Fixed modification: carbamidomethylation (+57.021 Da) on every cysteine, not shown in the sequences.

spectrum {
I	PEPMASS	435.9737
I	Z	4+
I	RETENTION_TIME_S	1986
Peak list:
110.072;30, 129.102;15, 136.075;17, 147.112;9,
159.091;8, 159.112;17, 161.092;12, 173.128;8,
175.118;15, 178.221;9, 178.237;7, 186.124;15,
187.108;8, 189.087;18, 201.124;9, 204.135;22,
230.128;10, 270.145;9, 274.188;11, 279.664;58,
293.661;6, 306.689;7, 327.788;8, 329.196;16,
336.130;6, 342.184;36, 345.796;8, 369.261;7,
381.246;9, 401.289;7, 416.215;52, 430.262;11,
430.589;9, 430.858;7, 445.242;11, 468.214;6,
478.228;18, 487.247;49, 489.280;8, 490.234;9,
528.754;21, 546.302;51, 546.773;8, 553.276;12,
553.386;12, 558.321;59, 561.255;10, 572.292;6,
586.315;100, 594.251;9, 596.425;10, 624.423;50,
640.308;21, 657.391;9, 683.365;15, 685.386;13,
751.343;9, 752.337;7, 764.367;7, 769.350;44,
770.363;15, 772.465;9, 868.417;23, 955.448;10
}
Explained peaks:
mz,ion
147.112,y1 +K
204.135,y2 +G
416.215,y4 +PD
553.276,y5 +H
640.308,y6 +S
769.350,y7 +E
868.417,y8 +V
955.448,y9 +S
478.228,y9++
528.754,y10++ +T
487.247,b4
586.315,b5 +V
293.661,b5++
685.386,b6 +V
129.102,y1-H2O
186.124,y2-H2O
187.108,y2-NH3
751.343,y7-H2O
558.321,a5
657.391,a6
110.072,immonium H
Possible sequences: {"LRGCVVTSVESHPDGK": "99%"}
PTMs: only the fixed ones | Molecular formula: C72H121N23O25S | Calculated monoisotopic mass: 1739.8625 Da | Precursor error: +1.9 ppm | Matched intensity: 48% | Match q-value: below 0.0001 | Stretches of unproven order: L1-C4, P13-D14
Likely interfering peptide: RVLIAAHGNSLR (3+, m/z 436.26): y1 175.118, b3 369.261, y4 489.280, y5 546.302, b5 553.386, b6 624.423, y6 683.365

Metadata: Digestion of the proteins employed trypsin. The mass spectrometer used was Orbitrap Fusion Lumos, with HCD as the fragmentation method.